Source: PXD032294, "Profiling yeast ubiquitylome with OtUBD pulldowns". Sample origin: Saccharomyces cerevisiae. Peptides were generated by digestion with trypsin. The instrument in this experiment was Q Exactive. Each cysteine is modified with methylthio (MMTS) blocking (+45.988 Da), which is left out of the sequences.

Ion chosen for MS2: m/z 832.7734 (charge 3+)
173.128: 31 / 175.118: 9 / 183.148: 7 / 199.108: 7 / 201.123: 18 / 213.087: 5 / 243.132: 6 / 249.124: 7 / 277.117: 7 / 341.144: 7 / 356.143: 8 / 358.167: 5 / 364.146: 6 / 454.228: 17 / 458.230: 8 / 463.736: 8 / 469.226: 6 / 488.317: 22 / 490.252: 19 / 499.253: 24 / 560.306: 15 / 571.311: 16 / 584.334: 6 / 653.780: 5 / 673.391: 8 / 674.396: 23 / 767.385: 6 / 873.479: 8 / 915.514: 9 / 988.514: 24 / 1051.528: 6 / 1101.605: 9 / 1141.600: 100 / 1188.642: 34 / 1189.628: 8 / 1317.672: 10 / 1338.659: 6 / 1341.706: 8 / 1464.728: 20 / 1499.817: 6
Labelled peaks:
y10	1141.600
b4-NH3	454.228
y10 2+	571.311
y5	560.306
y8	915.514
internal PEE	356.143
y6	673.391
y12	1341.706
b3-NH3	341.144
y14	1499.817
b13-NH3	1338.659
b10-NH3	1051.528
b5	584.334
internal LPEE	469.226
b3	358.167
Suggested sequence: QQTILNNNAASSLPEELLNALDK
Conf.: 90%
Molecular formula: C106H178N30O39
Calculated mass: 2495.2867 Da
Cleavages seen: 8 of 22
Organism: Saccharomyces cerevisiae
Precursor neutral mass: 2495.298 Da
Residues the ladder does not order: Q1-T3, N6-A9, A10-S11, S12-L13, P14-E15, E16-L17, N19-K23